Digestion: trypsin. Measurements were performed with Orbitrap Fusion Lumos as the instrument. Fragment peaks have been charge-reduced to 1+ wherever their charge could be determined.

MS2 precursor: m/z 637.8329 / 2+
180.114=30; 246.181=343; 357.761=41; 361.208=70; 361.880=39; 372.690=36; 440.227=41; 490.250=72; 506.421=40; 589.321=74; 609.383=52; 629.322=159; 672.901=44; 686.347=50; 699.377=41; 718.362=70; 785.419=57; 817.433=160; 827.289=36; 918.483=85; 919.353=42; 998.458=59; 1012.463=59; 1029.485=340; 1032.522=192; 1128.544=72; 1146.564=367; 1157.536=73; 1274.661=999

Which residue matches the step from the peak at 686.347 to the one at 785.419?
It works out to 99.072, which fits valine (V) (residue mass 99.068).

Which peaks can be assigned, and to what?
m/z 246.181: y2
m/z 361.208: y3
m/z 440.227: b4-H2O
m/z 490.250: y4
m/z 589.321: y5
m/z 629.322: prec-NH3^2+
m/z 686.347: b6
m/z 718.362: y6
m/z 785.419: b7
m/z 817.433: y7
m/z 918.483: y8
m/z 1012.463: b9-NH3
m/z 1029.485: b9
m/z 1032.522: y9
m/z 1128.544: b10
m/z 1146.564: y10
m/z 1274.661: prec

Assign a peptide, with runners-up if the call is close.
KNNTVEVEDVK
Reliability: 99%
Alternatives: nothing close

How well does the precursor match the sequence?
Calculated m/z 637.8330 implies an error of -0.1 ppm.

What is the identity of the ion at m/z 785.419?
m/z 785.419 = b7; the first 7 residues (KNNTVEV), charge 1+.